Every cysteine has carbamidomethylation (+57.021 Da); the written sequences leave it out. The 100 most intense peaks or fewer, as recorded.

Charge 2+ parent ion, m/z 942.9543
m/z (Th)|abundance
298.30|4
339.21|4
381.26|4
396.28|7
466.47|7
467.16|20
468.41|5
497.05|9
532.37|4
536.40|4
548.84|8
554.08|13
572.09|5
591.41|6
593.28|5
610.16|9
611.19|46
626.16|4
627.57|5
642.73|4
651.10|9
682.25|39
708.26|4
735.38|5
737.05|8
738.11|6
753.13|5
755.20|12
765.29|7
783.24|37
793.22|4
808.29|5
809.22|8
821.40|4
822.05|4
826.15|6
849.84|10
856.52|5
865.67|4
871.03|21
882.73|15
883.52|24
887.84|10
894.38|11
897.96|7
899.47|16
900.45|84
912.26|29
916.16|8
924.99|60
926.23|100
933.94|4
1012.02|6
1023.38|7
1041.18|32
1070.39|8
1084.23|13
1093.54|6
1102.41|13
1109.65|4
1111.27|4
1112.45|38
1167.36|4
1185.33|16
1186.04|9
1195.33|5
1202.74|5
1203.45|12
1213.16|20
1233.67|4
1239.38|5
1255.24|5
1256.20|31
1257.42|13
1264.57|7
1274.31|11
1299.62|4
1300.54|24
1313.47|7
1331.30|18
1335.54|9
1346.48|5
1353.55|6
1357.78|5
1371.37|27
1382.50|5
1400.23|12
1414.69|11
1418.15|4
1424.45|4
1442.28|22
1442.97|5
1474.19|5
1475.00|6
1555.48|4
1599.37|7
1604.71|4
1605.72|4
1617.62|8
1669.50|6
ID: AGNSLAASTAEETAGSAQSR(+6), confident, 99%
Mods: a heavy SILAC label on R20
Calculated monoisotopic mass: 1883.8916 Da
Precursor error: +1.3 ppm
Bonds covered: 13 of 19
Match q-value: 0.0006
Protein: Laminin subunit beta-2 (Lamb2, Q61292)
Residues: 1676-1695
Order not fixed by the main ion series: A1-S4, S8-T9, A17-Q18, S19-R20
Peaks accounted for: 467.16 y4, 497.05 b6-NH3, 554.08 y5, 611.19 y6, 651.10 y13++, 682.25 y7, 755.20 b9-H2O, 765.29 y8-H2O, 783.24 y8, 826.15 b10-H2O, 894.38 y9-H2O, 912.26 y9, 933.94 parent-H2O++, 1023.38 y10-H2O, 1041.18 y10, 1084.23 b12-H2O, 1102.41 b12, 1112.45 y11, 1185.33 b13-H2O, 1195.33 y12-H2O, 1203.45 b13, 1274.31 b14, 1300.54 y13, 1313.47 b15-H2O, 1331.30 b15, 1353.55 y14-H2O, 1371.37 y14, 1424.45 y15-H2O, 1442.28 y15, 1555.48 y16, 1617.62 b18

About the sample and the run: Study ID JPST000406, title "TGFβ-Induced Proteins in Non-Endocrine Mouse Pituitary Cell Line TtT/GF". Species of origin: Mus musculus. Sample details: strain: TtT/GF; material: cultured cells; silac mix: vehicle (light) and SB431542 TGFβ receptor I inhibitor (heavy); fraction: fraction 4. Peptides were produced with trypsin as the protease. Source instrument: LTQ Orbitrap. The fragment scans are low resolution (about ±0.5 m/z).